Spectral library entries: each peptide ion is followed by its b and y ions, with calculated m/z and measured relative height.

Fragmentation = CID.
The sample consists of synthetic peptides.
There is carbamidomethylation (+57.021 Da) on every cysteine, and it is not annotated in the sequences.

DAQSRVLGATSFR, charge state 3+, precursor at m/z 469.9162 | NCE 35
175.119	1 y1
187.071	8 b2
205.113	1 y3 2+
255.637	5 y4 2+
279.635	3 b5 2+
291.156	2 y5 2+
315.130	13 b3
319.666	7 y6 2+
322.187	9 y2
329.169	18 b6 2+
376.208	28 y7 2+
385.711	100 b7 2+
402.162	17 b4
409.219	23 y3
414.222	17 b8 2+
425.743	7 y8 2+
449.741	45 b9 2+
500.265	28 b10 2+
503.793	4 y9 2+
510.267	28 y4
543.781	4 b11 2+
547.309	44 y10 2+
558.263	8 b5
581.304	8 y5
611.339	44 y11 2+
617.315	1 b12 2+
638.326	69 y6
657.331	31 b6
751.410	7 y7
770.416	10 b7
827.437	3 b8
850.478	1 y8
898.474	2 b9

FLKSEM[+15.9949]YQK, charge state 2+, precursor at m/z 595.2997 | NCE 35
238.647	1 b4 2+
261.160	7 b2
275.171	2 y2
293.139	1 y4 2+
303.168	1 b5 2+
389.255	5 b3
401.176	1 y6 2+
438.235	5 y3
458.218	2 b7 2+
465.223	100 y7 2+
476.287	6 b4
521.766	17 y8 2+
522.247	11 b8 2+
585.270	13 y4
605.329	5 b5
714.313	12 y5
752.365	5 b6
801.345	89 y6
915.428	5 b7
929.440	46 y7
1042.524	2 y8
1043.487	15 b8

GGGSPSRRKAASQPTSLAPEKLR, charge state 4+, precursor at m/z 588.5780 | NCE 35
175.119	1 y1
182.452	1 y4 3+
208.653	1 y3 2+
259.104	1 b4
273.174	1 y4 2+
288.203	1 y2
295.167	1 b9 3+
300.148	1 b7 2+
305.187	1 y8 3+
318.846	1 b10 3+
321.700	33 y5 2+
356.156	1 b5
357.219	7 y6 2+
371.221	1 y10 3+
371.535	1 b12 3+
378.199	1 b8 2+
413.761	2 y7 2+
413.907	2 y11 3+
414.222	2 b13 3+
416.298	7 y3
442.246	1 b9 2+
443.188	1 b6
446.573	2 b14 3+
457.277	4 y8 2+
477.765	1 b10 2+
480.255	8 b15 3+
490.275	1 y14 3+
507.801	1 y9 2+
509.266	4 b16 3+
513.284	1 b11 2+
532.974	3 y15 3+
545.341	8 y4
546.961	7 b17 3+
556.327	5 y10 2+
556.800	3 b12 2+
599.290	1 b7
620.356	1 y11 2+
620.829	13 b13 2+
637.041	1 y17 3+
642.393	100 y5
646.005	1 b20 3+
666.052	1 y18 3+
669.355	1 b14 2+
688.703	1 b21 3+
698.403	2 y19 3+
713.430	21 y6
719.879	7 b15 2+
726.398	6 b22 3+
727.413	2 y20 3+
734.910	1 y14 2+
746.421	2 y21 3+
755.391	13 b8
763.395	23 b16 2+
765.428	1 y22 3+
798.957	3 y15 2+
819.937	41 b17 2+
826.515	5 y7
855.456	48 b18 2+
883.486	1 b9
903.982	1 b19 2+
913.547	10 y8
954.523	1 b10
968.503	3 b20 2+
1014.594	1 y9
1111.647	1 y10
1112.592	1 b12

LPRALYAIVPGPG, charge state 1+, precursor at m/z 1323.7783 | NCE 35
426.235	1 y5
438.282	1 b4
539.319	1 y6
551.366	1 b5
610.356	1 y7
714.430	3 b6
773.419	1 y8
785.467	13 b7
886.503	1 y9
898.551	23 b8
957.540	1 y10
997.619	42 b9
1094.672	3 b10
1113.641	100 y11
1151.693	8 b11
1210.694	7 y12
1248.746	6 b12

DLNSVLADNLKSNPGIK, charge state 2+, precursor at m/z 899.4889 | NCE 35
260.197	1 y2
317.218	2 y3
343.161	4 b3
414.271	38 y4
430.193	8 b4
485.788	2 y9 2+
528.314	10 y5
529.262	13 b5
543.301	1 y10 2+
592.320	1 b11 2+
615.346	36 y6
635.362	19 y12 2+
635.836	19 b12 2+
642.346	10 b6
684.896	10 y13 2+
692.857	1 b13 2+
713.383	7 b7
728.412	18 y14 2+
741.383	1 b14 2+
743.441	32 y7
769.894	5 b15 2+
785.433	28 y15 2+
826.436	5 b16 2+
828.410	5 b8
841.975	36 y16 2+
856.525	15 y8
942.453	4 b9
970.568	50 y9
1055.537	19 b10
1085.595	57 y10
1156.632	92 y11
1183.632	2 b11
1269.716	100 y12
1270.664	62 b12
1368.785	9 y13
1384.707	34 b13
1455.817	3 y14
1481.759	1 b14
1538.781	2 b15
1569.859	1 y15
1651.865	5 b16